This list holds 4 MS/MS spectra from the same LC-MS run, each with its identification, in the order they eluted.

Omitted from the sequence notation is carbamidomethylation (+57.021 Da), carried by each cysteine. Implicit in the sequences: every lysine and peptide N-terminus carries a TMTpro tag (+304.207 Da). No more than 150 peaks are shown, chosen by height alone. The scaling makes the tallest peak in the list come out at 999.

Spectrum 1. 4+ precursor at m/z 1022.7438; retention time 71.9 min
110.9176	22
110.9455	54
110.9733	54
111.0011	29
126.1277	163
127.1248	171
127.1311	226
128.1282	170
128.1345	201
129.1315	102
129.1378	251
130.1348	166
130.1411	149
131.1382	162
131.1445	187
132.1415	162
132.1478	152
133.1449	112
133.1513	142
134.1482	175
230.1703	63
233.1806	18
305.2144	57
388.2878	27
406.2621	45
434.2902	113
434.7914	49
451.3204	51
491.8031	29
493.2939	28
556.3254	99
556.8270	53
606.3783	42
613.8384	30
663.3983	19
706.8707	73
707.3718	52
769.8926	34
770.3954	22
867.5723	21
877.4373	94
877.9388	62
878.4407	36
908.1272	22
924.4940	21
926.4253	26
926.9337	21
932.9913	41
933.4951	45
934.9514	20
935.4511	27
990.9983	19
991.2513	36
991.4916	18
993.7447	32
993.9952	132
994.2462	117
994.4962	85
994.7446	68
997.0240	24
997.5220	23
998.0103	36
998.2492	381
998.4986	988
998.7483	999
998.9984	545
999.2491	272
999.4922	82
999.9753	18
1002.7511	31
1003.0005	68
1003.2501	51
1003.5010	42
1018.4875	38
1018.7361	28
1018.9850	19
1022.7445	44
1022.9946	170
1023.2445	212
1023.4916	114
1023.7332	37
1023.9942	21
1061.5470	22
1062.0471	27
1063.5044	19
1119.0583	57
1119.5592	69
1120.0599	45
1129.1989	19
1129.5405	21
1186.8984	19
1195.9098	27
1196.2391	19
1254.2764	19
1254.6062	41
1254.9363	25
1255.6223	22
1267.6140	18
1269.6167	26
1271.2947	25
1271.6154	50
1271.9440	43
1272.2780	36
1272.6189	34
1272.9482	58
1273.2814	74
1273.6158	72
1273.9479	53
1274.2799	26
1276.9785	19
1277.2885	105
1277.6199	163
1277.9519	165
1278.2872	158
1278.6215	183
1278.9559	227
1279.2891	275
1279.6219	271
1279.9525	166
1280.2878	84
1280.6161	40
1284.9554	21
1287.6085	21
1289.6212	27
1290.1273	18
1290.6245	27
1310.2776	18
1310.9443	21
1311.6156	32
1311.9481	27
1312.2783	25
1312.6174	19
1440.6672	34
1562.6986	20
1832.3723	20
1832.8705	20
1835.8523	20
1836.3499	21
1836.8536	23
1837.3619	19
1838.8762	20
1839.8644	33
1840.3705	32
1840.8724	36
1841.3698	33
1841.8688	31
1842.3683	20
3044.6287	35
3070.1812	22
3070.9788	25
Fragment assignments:
y1+: 451.3204
y4+: 867.5723
y4++: 434.2902
y5++: 491.8031
y6++: 556.3254
y7++: 613.8384
y9++: 706.8707
y13++: 926.4253
b1+: 406.2621
b2+: 493.2939
b3+: 606.3783
b4+: 663.3983
b7+: 924.4940
b10+: 1269.6167
b12++: 932.9913
b13++: 997.0240
b14++: 1061.5470
b15++: 1119.0583
y11-H3PO4++: 769.8926
y13-H3PO4++: 877.4373
y14-H3PO4++: 934.9514
y16-H3PO4++: 1063.5044
b19-H3PO4++: 1289.6212
prec-H3PO4++++: 998.2492
prec-NH3++++: 1018.4875
prec++++: 1022.7445
tag ion: 305.2144
tag reporter: 126.1277
tag reporter: 127.1248
tag reporter: 127.1311
tag reporter: 128.1282
tag reporter: 128.1345
tag reporter: 129.1315
tag reporter: 129.1378
tag reporter: 130.1348
tag reporter: 130.1411
tag reporter: 131.1382
tag reporter: 131.1445
tag reporter: 132.1415
tag reporter: 132.1478
tag reporter: 133.1449
tag reporter: 133.1513
tag reporter: 134.1482
y4++ iso1: 434.7914
y6++ iso1: 556.8270
y9++ iso1: 707.3718
y11-H3PO4++ iso1: 770.3954
y13-H3PO4++ iso1: 877.9388
y13-H3PO4++ iso2: 878.4407
y13++ iso1: 926.9337
b12++ iso1: 933.4951
y14-H3PO4++ iso1: 935.4511
b13++ iso1: 997.5220
prec-H3PO4++++ iso1: 998.4986
prec-H3PO4++++ iso2: 998.7483
prec-H3PO4++++ iso3: 998.9984
prec-NH3++++ iso1: 1018.7361
prec-NH3++++ iso2: 1018.9850
prec++++ iso1: 1022.9946
prec++++ iso2: 1023.2445
prec++++ iso3: 1023.4916
b14++ iso1: 1062.0471
b15++ iso1: 1119.5592
b15++ iso2: 1120.0599
b19-H3PO4++ iso1: 1290.1273
b19-H3PO4++ iso2: 1290.6245
ID: TSIGSSSSEEYKQEDSQGS(ph)GEDEDFIRK (prob. 95%)
Order not fixed by the main ion series: S8-E10, Y11-K12, S16-S19, G20-E21, F25-R27

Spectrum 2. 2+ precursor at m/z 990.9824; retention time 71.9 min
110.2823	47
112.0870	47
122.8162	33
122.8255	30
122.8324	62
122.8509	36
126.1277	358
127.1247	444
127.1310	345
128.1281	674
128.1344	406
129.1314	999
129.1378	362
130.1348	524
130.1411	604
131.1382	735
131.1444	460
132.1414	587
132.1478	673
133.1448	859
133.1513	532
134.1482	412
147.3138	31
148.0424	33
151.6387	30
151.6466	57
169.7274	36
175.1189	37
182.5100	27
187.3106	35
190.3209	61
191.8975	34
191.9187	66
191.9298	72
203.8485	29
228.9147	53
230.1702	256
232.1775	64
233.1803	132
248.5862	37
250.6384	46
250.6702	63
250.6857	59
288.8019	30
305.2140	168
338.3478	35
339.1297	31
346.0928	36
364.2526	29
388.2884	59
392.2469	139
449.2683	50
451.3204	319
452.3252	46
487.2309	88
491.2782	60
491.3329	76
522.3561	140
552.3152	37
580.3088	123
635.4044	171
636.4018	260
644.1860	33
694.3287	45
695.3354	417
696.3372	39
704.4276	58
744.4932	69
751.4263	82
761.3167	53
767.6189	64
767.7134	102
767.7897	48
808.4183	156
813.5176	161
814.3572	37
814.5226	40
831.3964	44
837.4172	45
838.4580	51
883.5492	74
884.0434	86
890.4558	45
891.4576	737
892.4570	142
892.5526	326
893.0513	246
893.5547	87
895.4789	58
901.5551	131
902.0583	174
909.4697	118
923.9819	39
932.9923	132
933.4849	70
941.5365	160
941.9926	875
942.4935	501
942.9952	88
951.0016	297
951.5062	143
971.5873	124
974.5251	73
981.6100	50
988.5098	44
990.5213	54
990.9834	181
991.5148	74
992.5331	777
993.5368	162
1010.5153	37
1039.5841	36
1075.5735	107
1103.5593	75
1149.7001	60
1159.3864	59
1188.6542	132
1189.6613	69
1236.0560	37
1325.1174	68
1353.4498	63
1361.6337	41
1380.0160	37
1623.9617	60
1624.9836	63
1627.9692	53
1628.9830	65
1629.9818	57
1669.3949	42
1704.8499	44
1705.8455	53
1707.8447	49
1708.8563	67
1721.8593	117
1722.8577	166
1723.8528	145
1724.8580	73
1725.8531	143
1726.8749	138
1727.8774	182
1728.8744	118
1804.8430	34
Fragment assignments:
y1+: 451.3204
y2+: 522.3561
y3+: 636.4018
y4+: 751.4263
y5+: 838.4580
y6+: 895.4789
b1+: 392.2469
b2+: 449.2683
b3+: 580.3088
b4+: 695.3354
b5+: 808.4183
y7-H2O+: 974.5251
y8-H3PO4+: 1075.5735
y9-H3PO4+: 1188.6542
b6-H3PO4+: 891.4576
b7-H3PO4+: 988.5098
b11-H3PO4+: 1361.6337
a1+: 364.2526
a3+: 552.3152
prec-H3PO4++: 941.9926
prec++: 990.9834
tag ion: 305.2140
tag reporter: 126.1277
tag reporter: 127.1247
tag reporter: 127.1310
tag reporter: 128.1281
tag reporter: 128.1344
tag reporter: 129.1314
tag reporter: 129.1378
tag reporter: 130.1348
tag reporter: 130.1411
tag reporter: 131.1382
tag reporter: 131.1444
tag reporter: 132.1414
tag reporter: 132.1478
tag reporter: 133.1448
tag reporter: 133.1513
tag reporter: 134.1482
y1+ iso1: 452.3252
b4+ iso1: 696.3372
b6-H3PO4+ iso1: 892.4570
prec-H3PO4++ iso1: 942.4935
prec-H3PO4++ iso2: 942.9952
y9-H3PO4+ iso1: 1189.6613
ID: SGMDLT(ph)PGSDNAK (prob. 95%) / SGMDLTPGS(ph)DNAK (prob. 5%)
Too few site-determining ions to place the modification firmly.
Order not fixed by the main ion series: T6-P7

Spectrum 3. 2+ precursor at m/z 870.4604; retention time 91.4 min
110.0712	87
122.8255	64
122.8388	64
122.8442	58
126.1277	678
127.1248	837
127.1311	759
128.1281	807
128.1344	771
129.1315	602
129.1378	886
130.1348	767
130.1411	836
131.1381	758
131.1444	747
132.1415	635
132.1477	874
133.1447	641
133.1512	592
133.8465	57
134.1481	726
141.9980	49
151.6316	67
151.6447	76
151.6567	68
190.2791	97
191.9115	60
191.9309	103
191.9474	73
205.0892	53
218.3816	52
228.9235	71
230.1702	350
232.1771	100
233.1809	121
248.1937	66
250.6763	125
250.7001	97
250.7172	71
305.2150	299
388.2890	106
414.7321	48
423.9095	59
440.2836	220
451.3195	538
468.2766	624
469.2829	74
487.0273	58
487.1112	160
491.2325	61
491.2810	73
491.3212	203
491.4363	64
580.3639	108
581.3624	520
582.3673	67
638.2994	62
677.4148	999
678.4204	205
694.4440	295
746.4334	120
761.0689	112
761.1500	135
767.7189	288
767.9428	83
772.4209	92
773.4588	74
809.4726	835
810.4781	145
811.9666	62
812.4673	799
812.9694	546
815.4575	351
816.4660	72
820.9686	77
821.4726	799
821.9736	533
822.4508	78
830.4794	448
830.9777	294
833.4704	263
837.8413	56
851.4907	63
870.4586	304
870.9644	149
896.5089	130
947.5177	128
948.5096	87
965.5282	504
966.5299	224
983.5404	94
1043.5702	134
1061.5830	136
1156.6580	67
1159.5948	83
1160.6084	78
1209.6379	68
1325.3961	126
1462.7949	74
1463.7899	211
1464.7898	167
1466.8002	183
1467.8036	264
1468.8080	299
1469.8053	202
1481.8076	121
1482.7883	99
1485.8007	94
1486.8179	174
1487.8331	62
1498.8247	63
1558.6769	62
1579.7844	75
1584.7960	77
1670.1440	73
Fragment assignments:
y1+: 451.3195
y2+: 580.3639
y3+: 677.4148
b1+: 468.2766
b2+: 581.3624
b3+: 694.4440
b4+: 809.4726
b5+: 896.5089
y4-H3PO4+: 746.4334
y5-H3PO4+: 833.4704
y7-H3PO4+: 1061.5830
b6-H3PO4+: 965.5282
a1+: 440.2836
prec-H3PO4++: 821.4726
prec++: 870.4586
tag ion: 305.2150
tag reporter: 126.1277
tag reporter: 127.1248
tag reporter: 127.1311
tag reporter: 128.1281
tag reporter: 128.1344
tag reporter: 129.1315
tag reporter: 129.1378
tag reporter: 130.1348
tag reporter: 130.1411
tag reporter: 131.1381
tag reporter: 131.1444
tag reporter: 132.1415
tag reporter: 132.1477
tag reporter: 133.1447
tag reporter: 133.1512
tag reporter: 134.1481
b1+ iso1: 469.2829
b2+ iso1: 582.3673
y3+ iso1: 678.4204
b4+ iso1: 810.4781
prec-H3PO4++ iso1: 821.9736
prec++ iso1: 870.9644
b6-H3PO4+ iso1: 966.5299
ID: YILDSS(ph)PEK (prob. 99%)
Order not fixed by the main ion series: none

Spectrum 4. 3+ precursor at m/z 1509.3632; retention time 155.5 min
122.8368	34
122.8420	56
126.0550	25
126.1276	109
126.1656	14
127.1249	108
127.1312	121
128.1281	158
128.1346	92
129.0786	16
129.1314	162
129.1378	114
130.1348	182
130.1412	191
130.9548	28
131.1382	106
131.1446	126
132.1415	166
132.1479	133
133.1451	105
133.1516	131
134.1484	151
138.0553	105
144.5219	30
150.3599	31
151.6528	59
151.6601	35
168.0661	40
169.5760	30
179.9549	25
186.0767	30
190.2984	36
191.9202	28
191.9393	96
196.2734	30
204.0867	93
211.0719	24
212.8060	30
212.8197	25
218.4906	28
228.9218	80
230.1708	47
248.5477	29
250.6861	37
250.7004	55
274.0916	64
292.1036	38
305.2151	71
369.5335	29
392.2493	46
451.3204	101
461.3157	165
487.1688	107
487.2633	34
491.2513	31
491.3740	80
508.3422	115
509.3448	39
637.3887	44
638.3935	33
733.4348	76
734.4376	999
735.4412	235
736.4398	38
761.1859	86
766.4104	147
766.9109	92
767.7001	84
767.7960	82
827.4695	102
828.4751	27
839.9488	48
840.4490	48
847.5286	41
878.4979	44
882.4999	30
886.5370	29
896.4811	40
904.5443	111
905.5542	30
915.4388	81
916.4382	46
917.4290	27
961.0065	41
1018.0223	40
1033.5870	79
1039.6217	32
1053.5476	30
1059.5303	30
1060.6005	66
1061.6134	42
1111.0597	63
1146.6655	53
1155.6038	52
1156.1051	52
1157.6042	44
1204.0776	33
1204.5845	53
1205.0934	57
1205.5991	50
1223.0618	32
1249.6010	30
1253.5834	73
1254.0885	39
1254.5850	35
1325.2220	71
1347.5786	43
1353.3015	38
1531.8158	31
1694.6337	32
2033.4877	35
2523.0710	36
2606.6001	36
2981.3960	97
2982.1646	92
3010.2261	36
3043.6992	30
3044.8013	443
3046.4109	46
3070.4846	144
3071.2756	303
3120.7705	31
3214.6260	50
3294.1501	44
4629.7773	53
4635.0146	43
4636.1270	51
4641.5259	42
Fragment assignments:
y1+: 451.3204
y2+: 508.3422
y3+: 637.3887
y4+: 734.4376
y5+: 847.5286
y6+: 904.5443
y7+: 1033.5870
y8+: 1146.6655
b1+: 461.3157
b5+: 827.4695
b7+: 1039.6217
y6-H2O+: 886.5370
internal-LETF: 491.2513
tag ion: 305.2151
tag reporter: 126.1276
tag reporter: 127.1249
tag reporter: 127.1312
tag reporter: 128.1281
tag reporter: 128.1346
tag reporter: 129.1314
tag reporter: 129.1378
tag reporter: 130.1348
tag reporter: 130.1412
tag reporter: 131.1382
tag reporter: 131.1446
tag reporter: 132.1415
tag reporter: 132.1479
tag reporter: 133.1451
tag reporter: 133.1516
tag reporter: 134.1484
y2+ iso1: 509.3448
y3+ iso1: 638.3935
y4+ iso1: 735.4412
y4+ iso2: 736.4398
b5+ iso1: 828.4751
y6+ iso1: 905.5542
ID: RPPGDVLETFNFLENADDS(ph)DEEENDM(ox)IEGIPEGK (prob. 85%)
Order not fixed by the main ion series: P2-D5, V6-L7, E8-M26

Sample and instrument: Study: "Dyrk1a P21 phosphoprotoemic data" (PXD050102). Material from Mus musculus was analysed. Conditions of this sample: material: whole brain; time: postnatal day 21; extract: phosphopeptide immunoaffinity enrichment. Protease used: trypsin. Note that the data were acquired on Orbitrap Fusion with HCD fragmentation.